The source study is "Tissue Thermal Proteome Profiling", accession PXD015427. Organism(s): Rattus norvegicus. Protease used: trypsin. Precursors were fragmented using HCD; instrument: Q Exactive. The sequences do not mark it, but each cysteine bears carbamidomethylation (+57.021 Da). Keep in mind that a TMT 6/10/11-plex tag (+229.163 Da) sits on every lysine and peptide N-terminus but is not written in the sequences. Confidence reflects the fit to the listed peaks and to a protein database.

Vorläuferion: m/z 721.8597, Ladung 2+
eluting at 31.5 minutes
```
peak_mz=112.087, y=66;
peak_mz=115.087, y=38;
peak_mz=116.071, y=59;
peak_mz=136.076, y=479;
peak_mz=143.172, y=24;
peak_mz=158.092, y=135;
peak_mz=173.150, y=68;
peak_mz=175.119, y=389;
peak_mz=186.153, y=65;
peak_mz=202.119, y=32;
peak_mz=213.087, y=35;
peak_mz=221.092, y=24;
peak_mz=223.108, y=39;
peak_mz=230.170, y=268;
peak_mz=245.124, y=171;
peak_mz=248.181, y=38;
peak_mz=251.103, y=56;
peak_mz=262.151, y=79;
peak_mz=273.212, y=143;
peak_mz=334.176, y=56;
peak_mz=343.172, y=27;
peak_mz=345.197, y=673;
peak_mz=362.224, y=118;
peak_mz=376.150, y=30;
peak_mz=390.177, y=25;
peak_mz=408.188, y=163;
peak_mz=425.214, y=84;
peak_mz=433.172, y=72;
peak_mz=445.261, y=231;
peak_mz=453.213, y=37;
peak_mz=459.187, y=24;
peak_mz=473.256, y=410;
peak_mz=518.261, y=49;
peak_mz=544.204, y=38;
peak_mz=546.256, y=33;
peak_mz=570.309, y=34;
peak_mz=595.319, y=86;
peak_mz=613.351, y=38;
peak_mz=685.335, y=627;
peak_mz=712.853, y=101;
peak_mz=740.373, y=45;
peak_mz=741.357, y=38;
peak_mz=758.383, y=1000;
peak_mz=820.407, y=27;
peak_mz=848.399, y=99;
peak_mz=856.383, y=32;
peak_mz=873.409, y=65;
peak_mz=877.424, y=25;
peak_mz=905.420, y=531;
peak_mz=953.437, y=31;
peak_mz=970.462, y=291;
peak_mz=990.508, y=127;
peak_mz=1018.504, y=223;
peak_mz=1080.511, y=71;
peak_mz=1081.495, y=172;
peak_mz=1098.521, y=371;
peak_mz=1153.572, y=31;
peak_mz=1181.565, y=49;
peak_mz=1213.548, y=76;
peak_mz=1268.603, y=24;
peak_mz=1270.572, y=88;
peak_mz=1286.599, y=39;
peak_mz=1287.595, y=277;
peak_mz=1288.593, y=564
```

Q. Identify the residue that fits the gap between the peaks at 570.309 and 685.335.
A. Observed 115.026, residue mass 115.027, matched to aspartate (D).

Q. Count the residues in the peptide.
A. Residue count: 10.

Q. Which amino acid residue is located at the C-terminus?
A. R (arginine).

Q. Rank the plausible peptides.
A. DQPDYGIYSR
Confidence: 0.99
Close rivals: none found

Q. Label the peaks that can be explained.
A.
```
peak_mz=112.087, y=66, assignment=imm R-NH3;
peak_mz=115.087, y=38, assignment=?;
peak_mz=116.071, y=59, assignment=?;
peak_mz=136.076, y=479, assignment=imm Y;
peak_mz=143.172, y=24, assignment=?;
peak_mz=158.092, y=135, assignment=y1-NH3;
peak_mz=173.150, y=68, assignment=?;
peak_mz=175.119, y=389, assignment=y1;
peak_mz=186.153, y=65, assignment=?;
peak_mz=202.119, y=32, assignment=?;
peak_mz=213.087, y=35, assignment=internal PD;
peak_mz=221.092, y=24, assignment=internal YG;
peak_mz=223.108, y=39, assignment=internal YS-CO;
peak_mz=230.170, y=268, assignment=intact tag;
peak_mz=245.124, y=171, assignment=y2-NH3;
peak_mz=248.181, y=38, assignment=?;
peak_mz=251.103, y=56, assignment=internal YS;
peak_mz=262.151, y=79, assignment=y2;
peak_mz=273.212, y=143, assignment=?;
peak_mz=334.176, y=56, assignment=internal YGI;
peak_mz=343.172, y=27, assignment=?;
peak_mz=345.197, y=673, assignment=b1;
peak_mz=362.224, y=118, assignment=?;
peak_mz=376.150, y=30, assignment=internal PDY;
peak_mz=390.177, y=25, assignment=?;
peak_mz=408.188, y=163, assignment=y3-NH3;
peak_mz=425.214, y=84, assignment=y3;
peak_mz=433.172, y=72, assignment=internal PDYG;
peak_mz=445.261, y=231, assignment=a2;
peak_mz=453.213, y=37, assignment=?;
peak_mz=459.187, y=24, assignment=?;
peak_mz=473.256, y=410, assignment=b2;
peak_mz=518.261, y=49, assignment=?;
peak_mz=544.204, y=38, assignment=?;
peak_mz=546.256, y=33, assignment=internal PDYGI;
peak_mz=570.309, y=34, assignment=b3;
peak_mz=595.319, y=86, assignment=y5;
peak_mz=613.351, y=38, assignment=?;
peak_mz=685.335, y=627, assignment=b4;
peak_mz=712.853, y=101, assignment=p-H2O^2+;
peak_mz=740.373, y=45, assignment=y6-H2O;
peak_mz=741.357, y=38, assignment=y6-NH3;
peak_mz=758.383, y=1000, assignment=y6;
peak_mz=820.407, y=27, assignment=a5;
peak_mz=848.399, y=99, assignment=b5;
peak_mz=856.383, y=32, assignment=y7-NH3;
peak_mz=873.409, y=65, assignment=y7;
peak_mz=877.424, y=25, assignment=a6;
peak_mz=905.420, y=531, assignment=b6;
peak_mz=953.437, y=31, assignment=y8-NH3;
peak_mz=970.462, y=291, assignment=y8;
peak_mz=990.508, y=127, assignment=a7;
peak_mz=1018.504, y=223, assignment=b7;
peak_mz=1080.511, y=71, assignment=y9-H2O;
peak_mz=1081.495, y=172, assignment=y9-NH3;
peak_mz=1098.521, y=371, assignment=y9;
peak_mz=1153.572, y=31, assignment=a8;
peak_mz=1181.565, y=49, assignment=b8;
peak_mz=1213.548, y=76, assignment=?;
peak_mz=1268.603, y=24, assignment=b9;
peak_mz=1270.572, y=88, assignment=?;
peak_mz=1286.599, y=39, assignment=?;
peak_mz=1287.595, y=277, assignment=?;
peak_mz=1288.593, y=564, assignment=?
```

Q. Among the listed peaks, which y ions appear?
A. y1, y2, y3, y5, y6, y7, y8 and y9.

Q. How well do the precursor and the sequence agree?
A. The m/z calculates to 721.8593, so the error is +0.6 ppm.

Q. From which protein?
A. Dedicator of cytokinesis 2 (Dock2, A0A8I5ZRT6), residues 205 to 214.